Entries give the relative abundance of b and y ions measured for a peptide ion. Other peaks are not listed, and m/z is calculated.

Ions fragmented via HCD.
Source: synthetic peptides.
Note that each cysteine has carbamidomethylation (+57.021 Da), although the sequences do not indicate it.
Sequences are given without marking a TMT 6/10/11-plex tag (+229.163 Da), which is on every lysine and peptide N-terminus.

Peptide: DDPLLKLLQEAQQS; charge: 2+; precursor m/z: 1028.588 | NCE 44
[
• 106.050:20 (y1)
• 234.108:20 (y2)
• 345.197:370 (b1)
• 460.224:1000 (b2)
• 557.277:80 (b3)
• 627.397:100 (b7^2)
• 670.361:150 (b4)
• 683.939:60 (b8^2)
• 747.968:40 (b9^2)
• 783.445:90 (b5)
• 812.490:20 (b10^2)
• 1140.703:20 (b6)
]

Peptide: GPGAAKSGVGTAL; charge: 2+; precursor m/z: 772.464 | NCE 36
[
• 132.102:10 (y1)
• 203.139:60 (y2)
• 287.192:560 (b1)
• 304.187:10 (y3)
• 384.244:20 (b2)
• 441.266:90 (b3)
• 470.803:270 (b6^2)
• 512.303:180 (b4)
• 514.319:240 (b7^2)
• 542.829:510 (b8^2)
• 583.340:160 (b5)
• 592.364:690 (b9^2)
• 604.330:10 (y7)
• 620.874:580 (b10^2)
• 629.372:90 (y12^2)
• 671.398:1000 (b11^2)
• 706.917:680 (b12^2)
• 940.598:40 (b6)
• 961.588:110 (y8)
• 1032.625:90 (y9)
• 1084.651:50 (b8)
• 1103.662:40 (y10)
• 1160.684:40 (y11)
• 1240.741:20 (b10)
• 1257.736:180 (y12)
]

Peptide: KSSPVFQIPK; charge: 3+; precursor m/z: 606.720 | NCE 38
[
• 237.168:80 (y2^2)
• 294.218:20 (b1^2)
• 337.734:20 (b2^2)
• 376.276:130 (y1)
• 381.250:140 (b3^2)
• 429.776:20 (b4^2)
• 473.328:1000 (y2)
• 479.310:330 (b5^2)
• 552.845:320 (b6^2)
• 586.413:110 (y3)
• 587.428:40 (b1)
• 616.366:40 (y9^2)
• 616.874:620 (b7^2)
• 673.416:90 (b8^2)
• 714.471:40 (y4)
• 761.492:40 (b3)
• 861.540:60 (y5)
• 957.613:50 (b5)
• 960.608:10 (y6)
• 1057.661:10 (y7)
• 1104.682:50 (b6)
• 1232.740:50 (b7)
• 1345.824:10 (b8)
]

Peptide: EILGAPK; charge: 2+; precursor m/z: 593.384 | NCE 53
[
• 359.213:1000 (b1)
• 376.276:180 (y1)
• 472.297:330 (b2)
• 473.328:410 (y2)
• 544.366:30 (y3)
• 585.381:150 (b3)
• 601.387:40 (y4)
• 642.402:170 (b4)
• 713.440:30 (b5)
• 714.471:30 (y5)
]

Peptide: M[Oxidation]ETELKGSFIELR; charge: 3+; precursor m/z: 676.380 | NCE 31
[
• 175.119:286 (y1)
• 288.203:1000 (y2)
• 377.206:20 (b1)
• 506.248:41 (b2)
• 589.858:41 (y8^2)
• 603.844:61 (b6^2)
• 632.355:41 (b7^2)
• 646.400:347 (y9^2)
• 677.398:20 (y5)
• 710.922:143 (y10^2)
• 736.339:61 (b4)
• 749.405:143 (b9^2)
• 761.446:163 (y11^2)
• 764.430:20 (y6)
• 805.947:143 (b10^2)
• 821.452:82 (y7)
• 825.967:143 (y12^2)
• 870.468:877 (b11^2)
• 927.010:143 (b12^2)
]

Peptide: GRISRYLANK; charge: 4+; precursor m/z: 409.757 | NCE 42
[
• 222.150:400 (b2^2)
• 267.175:355 (b5^3)
• 278.692:44 (b3^2)
• 287.192:89 (b1)
• 321.529:67 (b6^3)
• 322.208:111 (b4^2)
• 359.224:22 (b7^3)
• 376.276:1000 (y1)
• 382.903:67 (b8^3)
• 400.259:133 (b5^2)
• 420.917:89 (b9^3)
• 481.790:89 (b6^2)
• 490.319:800 (y2)
• 497.306:44 (y6^2)
• 538.332:111 (b7^2)
• 540.822:133 (y7^2)
• 561.356:422 (y3)
• 573.851:111 (b8^2)
• 597.364:111 (y8^2)
• 630.872:111 (b9^2)
• 643.409:133 (b4)
• 674.440:67 (y4)
• 837.503:67 (y5)
]

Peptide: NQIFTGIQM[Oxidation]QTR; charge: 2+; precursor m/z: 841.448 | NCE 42
[
• 175.119:480 (y1)
• 276.167:120 (y2)
• 344.213:810 (b1)
• 404.225:170 (y3)
• 472.272:1000 (b2)
• 585.356:420 (b3)
• 732.424:180 (b4)
• 833.472:100 (b5)
• 890.493:260 (b6)
• 1003.577:100 (b7)
• 1131.636:40 (b8)
]

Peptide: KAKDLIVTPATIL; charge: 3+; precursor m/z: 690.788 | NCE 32
[
• 132.102:40 (y1)
• 245.186:220 (y2)
• 346.234:20 (y3)
• 508.365:10 (b3^2)
• 514.324:80 (y5)
• 565.879:300 (b4^2)
• 587.428:10 (b1)
• 615.371:10 (y6)
• 622.421:140 (b5^2)
• 678.963:350 (b6^2)
• 728.497:590 (b7^2)
• 779.021:1000 (b8^2)
• 827.547:30 (b9^2)
• 863.066:350 (b10^2)
• 913.590:340 (b11^2)
• 970.132:10 (b12^2)
]

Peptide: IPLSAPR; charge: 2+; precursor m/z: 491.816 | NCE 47
[
• 175.119:341 (y1)
• 272.172:318 (y2)
• 343.209:94 (y3)
• 343.254:1000 (b1)
• 430.241:153 (y4)
• 440.307:47 (b2)
• 543.325:94 (y5)
• 553.391:141 (b3)
• 640.378:659 (y6)
• 711.460:35 (b5)
]

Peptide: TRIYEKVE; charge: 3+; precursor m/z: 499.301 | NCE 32
[
• 148.060:286 (y1)
• 244.163:469 (b2^2)
• 247.129:265 (y2)
• 300.705:61 (b3^2)
• 331.218:82 (b1)
• 382.237:102 (b4^2)
• 446.758:531 (b5^2)
• 487.319:449 (b2)
• 604.387:1000 (y3)
• 625.387:204 (b6^2)
• 733.429:673 (y4)
• 763.466:122 (b4)
• 892.509:184 (b5)
• 896.493:388 (y5)
• 1009.577:224 (y6)
]

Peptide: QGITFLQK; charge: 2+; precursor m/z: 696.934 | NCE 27
[
• 358.229:1000 (b1)
• 376.276:740 (y1)
• 415.250:400 (b2)
• 504.334:590 (y2)
• 528.334:970 (b3)
• 617.418:510 (y3)
• 629.382:340 (b4)
• 764.487:400 (y4)
• 776.450:330 (b5)
• 865.534:920 (y5)
• 889.534:410 (b6)
• 1017.593:290 (b7)
• 1035.640:820 (y7)
]

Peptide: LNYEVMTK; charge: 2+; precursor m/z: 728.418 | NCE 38
[
• 343.254:680 (b1)
• 376.276:1000 (y1)
• 457.297:630 (b2)
• 477.323:510 (y2)
• 608.364:640 (y3)
• 620.361:250 (b3)
• 707.432:410 (y4)
• 749.403:890 (b4)
• 836.475:240 (y5)
• 848.472:410 (b5)
• 979.512:260 (b6)
• 999.538:180 (y6)
• 1080.560:90 (b7)
• 1113.581:240 (y7)
]

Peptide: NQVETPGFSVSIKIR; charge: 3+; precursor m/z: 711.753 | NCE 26
[
• 175.119:910 (y1)
• 288.203:110 (y2)
• 344.213:300 (b1)
• 423.292:110 (y5^2)
• 472.272:350 (b2)
• 472.826:100 (y6^2)
• 516.342:150 (y7^2)
• 571.340:350 (b3)
• 645.461:130 (y3)
• 666.914:1000 (y10^2)
• 700.383:850 (b4)
• 717.438:920 (y11^2)
• 781.959:350 (y12^2)
• 801.430:850 (b5)
• 831.493:490 (y13^2)
• 923.527:220 (b13^2)
• 980.069:620 (b14^2)
• 1031.677:160 (y7)
• 1189.605:110 (b9)
• 1332.820:160 (y10)
]

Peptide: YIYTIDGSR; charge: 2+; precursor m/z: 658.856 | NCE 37
[
• 175.119:310 (y1)
• 262.151:20 (y2)
• 319.172:1000 (y3)
• 393.234:360 (b1)
• 434.199:80 (y4)
• 506.318:250 (b2)
• 547.283:30 (y5)
• 648.331:50 (y6)
• 669.381:210 (b3)
• 770.429:230 (b4)
• 811.394:110 (y7)
• 883.513:40 (b5)
• 924.479:130 (y8)
• 998.540:210 (b6)
• 1055.561:30 (b7)
]